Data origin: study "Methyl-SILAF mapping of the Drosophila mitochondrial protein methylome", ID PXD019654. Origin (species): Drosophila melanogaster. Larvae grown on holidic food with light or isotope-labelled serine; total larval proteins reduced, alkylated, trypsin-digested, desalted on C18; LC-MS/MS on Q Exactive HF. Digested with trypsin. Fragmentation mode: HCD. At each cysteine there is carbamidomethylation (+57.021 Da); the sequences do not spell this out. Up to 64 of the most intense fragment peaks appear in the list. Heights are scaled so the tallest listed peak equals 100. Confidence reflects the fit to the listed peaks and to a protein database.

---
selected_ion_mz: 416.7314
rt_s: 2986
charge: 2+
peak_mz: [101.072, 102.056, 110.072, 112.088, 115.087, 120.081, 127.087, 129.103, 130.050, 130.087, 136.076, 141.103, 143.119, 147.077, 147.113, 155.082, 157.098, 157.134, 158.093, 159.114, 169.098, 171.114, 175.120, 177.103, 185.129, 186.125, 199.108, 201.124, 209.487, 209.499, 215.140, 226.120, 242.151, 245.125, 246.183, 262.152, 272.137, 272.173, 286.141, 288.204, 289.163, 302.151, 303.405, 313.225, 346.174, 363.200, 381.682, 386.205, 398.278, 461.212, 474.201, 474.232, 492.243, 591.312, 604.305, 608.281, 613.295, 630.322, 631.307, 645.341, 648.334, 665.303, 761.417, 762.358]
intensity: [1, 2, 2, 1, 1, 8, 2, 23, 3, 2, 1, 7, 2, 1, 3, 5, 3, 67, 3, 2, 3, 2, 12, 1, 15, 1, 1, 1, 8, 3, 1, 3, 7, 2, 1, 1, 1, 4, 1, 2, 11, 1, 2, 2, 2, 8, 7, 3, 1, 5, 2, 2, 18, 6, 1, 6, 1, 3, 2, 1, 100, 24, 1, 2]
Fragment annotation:
175.120  y1
262.152  y2
363.200  y3
492.243  y4
591.312  y5
648.334  y6
761.417  y7
185.129  b2
242.151  b3
158.093  y1-NH3
245.125  y2-NH3
346.174  y3-NH3
474.232  y4-H2O
630.322  y6-H2O
631.307  y6-NH3
157.134  a2
129.103  internal GV-CO
143.119  internal IG-CO
157.098  internal GV
171.114  internal IG
286.141  internal GVE
102.056  imm(E)
112.088  imm(R-NH3)
Best match: AIGVETSR (0.99)
Modified residues: none | Formula: C34H61N11O13 | Bond coverage: 7 of 7 | Source protein: Medium-chain specific acyl-CoA dehydrogenase, mitochondrial (Mcad, Q9VSA3) | Protein positions: 323-330 | Cleavage: one end was not made by the enzyme | Residues the ladder does not order: none